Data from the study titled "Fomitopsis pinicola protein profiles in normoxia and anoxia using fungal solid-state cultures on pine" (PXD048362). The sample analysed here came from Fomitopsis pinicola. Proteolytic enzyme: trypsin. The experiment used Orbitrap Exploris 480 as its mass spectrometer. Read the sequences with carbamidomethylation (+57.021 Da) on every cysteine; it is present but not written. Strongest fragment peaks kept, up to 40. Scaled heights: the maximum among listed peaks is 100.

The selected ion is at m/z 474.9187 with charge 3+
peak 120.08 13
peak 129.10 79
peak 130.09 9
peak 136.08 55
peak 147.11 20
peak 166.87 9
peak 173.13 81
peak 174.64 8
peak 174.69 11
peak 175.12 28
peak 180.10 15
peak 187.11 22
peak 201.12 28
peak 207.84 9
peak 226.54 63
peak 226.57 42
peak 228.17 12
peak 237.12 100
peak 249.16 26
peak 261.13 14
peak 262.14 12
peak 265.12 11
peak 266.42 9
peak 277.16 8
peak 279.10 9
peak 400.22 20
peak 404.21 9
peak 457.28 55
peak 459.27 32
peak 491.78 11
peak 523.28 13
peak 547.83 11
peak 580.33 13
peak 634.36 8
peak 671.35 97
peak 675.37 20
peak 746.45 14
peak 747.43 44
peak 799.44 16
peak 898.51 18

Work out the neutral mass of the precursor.
Neutral mass: 1421.734 Da; formula: (m/z − 1.00728) × 3.

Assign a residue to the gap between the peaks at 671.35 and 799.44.
The observed gap, 128.09, agrees with the residue mass of lysine (K), 128.09.

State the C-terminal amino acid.
R (arginine).

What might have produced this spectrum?
TYIM[Oxidation]VKPDGVQR
How sure: 0.99

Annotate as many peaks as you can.
imm. Y = 136.08; y(1) = 175.12; a(2) = 237.12; b(2) = 265.12; y(7)²⁺ = 400.22; y(4) = 459.27; y(9)²⁺ = 523.28; y(6) = 671.35; y(7) = 799.44; y(8) = 898.51